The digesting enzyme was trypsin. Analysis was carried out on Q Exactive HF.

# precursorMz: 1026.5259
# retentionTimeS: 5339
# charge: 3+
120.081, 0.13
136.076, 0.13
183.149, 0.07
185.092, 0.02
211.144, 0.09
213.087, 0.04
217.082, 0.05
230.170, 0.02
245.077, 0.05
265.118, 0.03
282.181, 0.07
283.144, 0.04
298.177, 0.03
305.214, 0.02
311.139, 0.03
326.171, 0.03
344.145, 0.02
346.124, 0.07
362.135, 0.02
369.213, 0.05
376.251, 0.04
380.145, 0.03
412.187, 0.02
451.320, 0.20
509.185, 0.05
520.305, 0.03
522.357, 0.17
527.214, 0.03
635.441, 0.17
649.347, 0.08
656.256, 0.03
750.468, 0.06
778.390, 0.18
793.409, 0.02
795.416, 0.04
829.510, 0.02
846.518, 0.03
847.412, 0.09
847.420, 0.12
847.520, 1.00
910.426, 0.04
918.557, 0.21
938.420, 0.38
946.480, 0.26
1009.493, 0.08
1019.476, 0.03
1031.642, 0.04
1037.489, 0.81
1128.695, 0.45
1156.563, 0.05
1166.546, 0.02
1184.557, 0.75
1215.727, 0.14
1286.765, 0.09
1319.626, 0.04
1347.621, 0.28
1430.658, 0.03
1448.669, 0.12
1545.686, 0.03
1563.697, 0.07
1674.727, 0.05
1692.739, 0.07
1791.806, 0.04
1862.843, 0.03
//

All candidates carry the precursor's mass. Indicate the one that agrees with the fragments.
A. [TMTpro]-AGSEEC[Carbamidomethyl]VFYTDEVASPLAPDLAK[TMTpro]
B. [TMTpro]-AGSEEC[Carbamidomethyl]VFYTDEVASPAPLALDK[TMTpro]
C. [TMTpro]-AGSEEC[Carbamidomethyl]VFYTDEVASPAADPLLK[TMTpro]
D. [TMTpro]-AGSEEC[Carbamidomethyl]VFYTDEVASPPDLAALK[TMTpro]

Best fit: A

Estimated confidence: 0.99
Fragment assignments: F immonium = 120.081, Y immonium = 136.076, int(PL-CO) = 183.149, int(SP) = 185.092, int(PL) = 211.144, int(PD) = 213.087, int(SE) = 217.082, int(DE) = 245.077, int(YT) = 265.118, int(PLA) = 282.181, int(FY-CO) = 283.144, int(SPL) = 298.177, whole tag = 305.214, int(FY) = 311.139, int(PDL) = 326.171, int(DEV) = 344.145, int(SEE) = 346.124, int(YTD-H2O) = 362.135, int(ASPL) = 369.213, b1 = 376.251, int(YTD) = 380.145, int(FYT) = 412.187, y1 = 451.320, int(YTDE) = 509.185, b3 = 520.305, y2 = 522.357, int(FYTD) = 527.214, y3 = 635.441, b4 = 649.347, y4 = 750.468, b5 = 778.390, y5-H2O = 829.510, y5 = 847.520, a6 = 910.426, y6 = 918.557, b6 = 938.420, a7 = 1009.493, b7-H2O = 1019.476, y7 = 1031.642, b7 = 1037.489, y8 = 1128.695, a8 = 1156.563, b8-H2O = 1166.546, b8 = 1184.557, y9 = 1215.727, y10 = 1286.765, a9 = 1319.626, b9 = 1347.621, b10-H2O = 1430.658, b10 = 1448.669, b11-H2O = 1545.686, b11 = 1563.697, b12-H2O = 1674.727, b12 = 1692.739, b13 = 1791.806, b14 = 1862.843